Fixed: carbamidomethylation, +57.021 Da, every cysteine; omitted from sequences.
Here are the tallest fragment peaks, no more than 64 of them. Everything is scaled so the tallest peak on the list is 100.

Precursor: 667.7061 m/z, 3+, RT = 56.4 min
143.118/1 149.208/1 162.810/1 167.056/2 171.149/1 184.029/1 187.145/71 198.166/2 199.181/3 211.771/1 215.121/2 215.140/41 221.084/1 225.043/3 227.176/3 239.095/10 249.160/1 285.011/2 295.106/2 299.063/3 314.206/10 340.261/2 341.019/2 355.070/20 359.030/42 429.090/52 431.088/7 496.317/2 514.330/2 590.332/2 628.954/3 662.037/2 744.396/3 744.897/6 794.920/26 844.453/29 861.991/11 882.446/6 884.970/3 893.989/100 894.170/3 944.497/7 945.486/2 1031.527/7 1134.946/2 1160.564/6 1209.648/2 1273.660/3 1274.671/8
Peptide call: TIVVTTILESPYVM[+15.9949]YKK (0.99)
Molecular formula: C93H153N19O27S
Cleavages seen: 8 of 16
Organism: Homo sapiens
Measured neutral mass: 2000.096 Da
Assignments:
143.118/1[?] 149.208/1[?] 162.810/1[?] 167.056/2[?] 171.149/1[?] 184.029/1[?] 187.145/71[a2] 198.166/2[?] 199.181/3[int(IL-CO)] 211.771/1[?] 215.121/2[?] 215.140/41[b2] 221.084/1[?] 225.043/3[?] 227.176/3[int(IL)] 239.095/10[?] 249.160/1[?] 285.011/2[?] 295.106/2[?] 299.063/3[?] 314.206/10[b3] 340.261/2[?] 341.019/2[?] 355.070/20[?] 359.030/42[?] 429.090/52[?] 431.088/7[?] 496.317/2[b5-H2O] 514.330/2[b5] 590.332/2[?] 628.954/3[?] 662.037/2[parent-NH3(3+)] 744.396/3[y12(2+)] 744.897/6[?] 794.920/26[y13(2+)] 844.453/29[y14(2+)] 861.991/11[y15-CH4SO(2+)] 882.446/6[?] 884.970/3[?] 893.989/100[y15(2+)] 894.170/3[?] 944.497/7[y7] 945.486/2[?] 1031.527/7[y8] 1134.946/2[?] 1160.564/6[y9] 1209.648/2[y10-CH4SO] 1273.660/3[y10] 1274.671/8[?]

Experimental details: Sampled organism(s): Homo sapiens. The proteins had been digested by trypsin. Fragmentation used: HCD.